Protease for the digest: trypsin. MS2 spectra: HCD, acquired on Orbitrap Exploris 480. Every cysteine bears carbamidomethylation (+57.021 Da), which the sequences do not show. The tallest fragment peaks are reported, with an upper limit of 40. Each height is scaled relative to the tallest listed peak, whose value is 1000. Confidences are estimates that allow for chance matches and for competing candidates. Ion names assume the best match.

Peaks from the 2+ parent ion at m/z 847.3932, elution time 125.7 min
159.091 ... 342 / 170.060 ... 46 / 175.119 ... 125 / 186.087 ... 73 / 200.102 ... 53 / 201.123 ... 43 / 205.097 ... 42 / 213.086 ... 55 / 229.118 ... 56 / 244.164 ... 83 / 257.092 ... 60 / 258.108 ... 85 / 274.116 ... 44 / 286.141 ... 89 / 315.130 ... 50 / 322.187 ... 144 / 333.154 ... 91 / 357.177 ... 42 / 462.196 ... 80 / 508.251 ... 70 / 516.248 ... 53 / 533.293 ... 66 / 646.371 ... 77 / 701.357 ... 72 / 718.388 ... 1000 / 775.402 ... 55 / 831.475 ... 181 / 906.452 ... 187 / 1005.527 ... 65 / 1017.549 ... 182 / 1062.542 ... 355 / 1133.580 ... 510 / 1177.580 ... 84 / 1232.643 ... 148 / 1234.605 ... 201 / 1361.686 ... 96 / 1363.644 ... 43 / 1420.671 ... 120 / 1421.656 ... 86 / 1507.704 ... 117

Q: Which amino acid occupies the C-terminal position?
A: That is arginine (R).

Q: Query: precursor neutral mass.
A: The m/z less the proton mass (1.00728), all multiplied by 2, is 1692.772 Da.

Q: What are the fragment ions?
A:
175.119,y1
322.187,y2
508.251,y4
718.388,y6
831.475,y7
1017.549,y8
1177.580,y9
1234.605,y10
1363.644,y11
1420.671,y12
1507.704,y13
274.116,b2
701.357,y6-NH3
159.091,imm(W)

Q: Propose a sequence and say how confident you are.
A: WSGEGCWIPLGEFR (0.99)

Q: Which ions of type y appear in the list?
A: y1, y2, y4, y6, y7, y8, y9, y10, y11, y12 and y13.

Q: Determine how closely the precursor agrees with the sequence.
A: The computed m/z is 847.3932; the error is therefore 0.0 ppm.

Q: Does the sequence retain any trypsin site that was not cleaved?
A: No, none.

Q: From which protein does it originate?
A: DUF3830 family protein (Rmet_1938, Q1LM09), residues 43 to 56.